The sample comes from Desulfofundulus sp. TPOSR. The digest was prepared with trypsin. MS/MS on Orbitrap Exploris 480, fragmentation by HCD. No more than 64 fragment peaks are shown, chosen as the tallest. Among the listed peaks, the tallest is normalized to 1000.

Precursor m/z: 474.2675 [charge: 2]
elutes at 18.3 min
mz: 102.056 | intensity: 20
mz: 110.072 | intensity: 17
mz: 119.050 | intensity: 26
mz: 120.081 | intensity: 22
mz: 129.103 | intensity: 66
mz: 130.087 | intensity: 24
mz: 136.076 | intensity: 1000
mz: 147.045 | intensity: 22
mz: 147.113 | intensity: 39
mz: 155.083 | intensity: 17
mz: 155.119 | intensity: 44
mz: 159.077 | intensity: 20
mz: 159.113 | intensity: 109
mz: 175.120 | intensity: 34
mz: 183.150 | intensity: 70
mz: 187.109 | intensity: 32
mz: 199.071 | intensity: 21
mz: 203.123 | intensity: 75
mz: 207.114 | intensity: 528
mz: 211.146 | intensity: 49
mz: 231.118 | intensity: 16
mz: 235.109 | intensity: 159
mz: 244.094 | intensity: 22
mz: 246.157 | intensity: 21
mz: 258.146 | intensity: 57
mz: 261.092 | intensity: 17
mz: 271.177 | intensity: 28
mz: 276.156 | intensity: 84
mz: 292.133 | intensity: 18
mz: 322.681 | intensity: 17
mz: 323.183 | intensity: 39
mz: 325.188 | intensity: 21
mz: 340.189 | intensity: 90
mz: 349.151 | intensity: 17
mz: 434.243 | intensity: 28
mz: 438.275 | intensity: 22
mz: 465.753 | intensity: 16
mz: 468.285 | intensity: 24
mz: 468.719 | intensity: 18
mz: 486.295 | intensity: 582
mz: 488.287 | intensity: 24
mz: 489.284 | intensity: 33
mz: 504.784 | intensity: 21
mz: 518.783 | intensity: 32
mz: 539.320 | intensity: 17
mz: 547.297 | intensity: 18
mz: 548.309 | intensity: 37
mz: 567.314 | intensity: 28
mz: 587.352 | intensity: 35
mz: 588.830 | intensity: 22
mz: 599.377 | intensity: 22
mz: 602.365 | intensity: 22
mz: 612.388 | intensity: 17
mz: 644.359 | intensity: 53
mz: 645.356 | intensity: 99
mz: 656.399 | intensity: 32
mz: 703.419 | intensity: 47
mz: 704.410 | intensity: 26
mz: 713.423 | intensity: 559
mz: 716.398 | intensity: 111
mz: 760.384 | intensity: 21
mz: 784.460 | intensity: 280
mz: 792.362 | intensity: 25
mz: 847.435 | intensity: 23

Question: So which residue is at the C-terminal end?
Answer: Lysine, i.e. K.

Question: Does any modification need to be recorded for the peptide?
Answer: No.

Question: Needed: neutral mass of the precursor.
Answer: 946.520 Da [(m/z − 1.00728) × 2].

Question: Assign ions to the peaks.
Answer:
- immonium Y, 136.076
- y4, 486.295
- y7, 713.423
- a2, 207.114
- y8, 784.460
- b2, 235.109
- PIE internal, 340.189
- y2, 276.156
- IP-CO internal, 183.150
- y1-H2O, 129.103
- y2-H2O, 258.146
- IP internal, 211.146
- y1, 147.113
- y6, 656.399
- y4-H2O, 468.285
- y1-NH3, 130.087
- y5, 599.377
- GGIP internal, 325.188
- immonium E, 102.056
- b3, 292.133
- b4, 349.151
- precursor-NH3(2+), 465.753

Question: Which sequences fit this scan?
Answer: YAGGIPIEK
Conf.: high
Lower-ranked matches: none close

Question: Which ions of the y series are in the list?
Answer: y1, y2, y4, y5, y6, y7 and y8.

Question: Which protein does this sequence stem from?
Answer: Malate dehydrogenase (mdh, A0A6N7IQP1, Desulfofundulus thermobenzoicus), residues 188 to 196; number of other genes with the same peptide: 1.